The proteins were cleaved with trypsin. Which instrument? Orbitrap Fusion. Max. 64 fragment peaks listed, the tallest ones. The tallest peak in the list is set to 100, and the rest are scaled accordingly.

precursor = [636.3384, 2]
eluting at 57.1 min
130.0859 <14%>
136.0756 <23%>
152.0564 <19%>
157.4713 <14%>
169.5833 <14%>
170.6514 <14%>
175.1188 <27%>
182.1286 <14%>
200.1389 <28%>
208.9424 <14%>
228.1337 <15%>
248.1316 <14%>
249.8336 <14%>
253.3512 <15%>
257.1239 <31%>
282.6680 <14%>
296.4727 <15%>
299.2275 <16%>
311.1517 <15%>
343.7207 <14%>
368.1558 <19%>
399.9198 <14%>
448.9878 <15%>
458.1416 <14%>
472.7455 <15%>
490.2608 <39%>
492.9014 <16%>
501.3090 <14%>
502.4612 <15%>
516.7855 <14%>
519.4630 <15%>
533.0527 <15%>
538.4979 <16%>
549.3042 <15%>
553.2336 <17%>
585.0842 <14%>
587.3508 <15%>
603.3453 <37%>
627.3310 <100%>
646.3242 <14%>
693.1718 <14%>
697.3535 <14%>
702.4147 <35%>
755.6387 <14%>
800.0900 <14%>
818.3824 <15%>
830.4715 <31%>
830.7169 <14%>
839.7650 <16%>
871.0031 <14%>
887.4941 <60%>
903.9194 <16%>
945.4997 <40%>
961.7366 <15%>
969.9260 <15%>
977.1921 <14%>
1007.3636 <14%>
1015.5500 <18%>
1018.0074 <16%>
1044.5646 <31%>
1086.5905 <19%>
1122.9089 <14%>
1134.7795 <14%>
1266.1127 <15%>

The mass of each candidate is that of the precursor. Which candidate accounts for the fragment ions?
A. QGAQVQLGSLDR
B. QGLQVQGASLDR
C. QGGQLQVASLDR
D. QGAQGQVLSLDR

Select D (QGAQGQVLSLDR).

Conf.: 99%
Peak labels:
175.1188 → y1
490.2608 → y4
603.3453 → y5
702.4147 → y6
830.4715 → y7
887.4941 → y8
1015.5500 → y9
1086.5905 → y10
257.1239 → b3
368.1558 → b4-NH3
553.2336 → b6-NH3
627.3310 → precursor-H2O++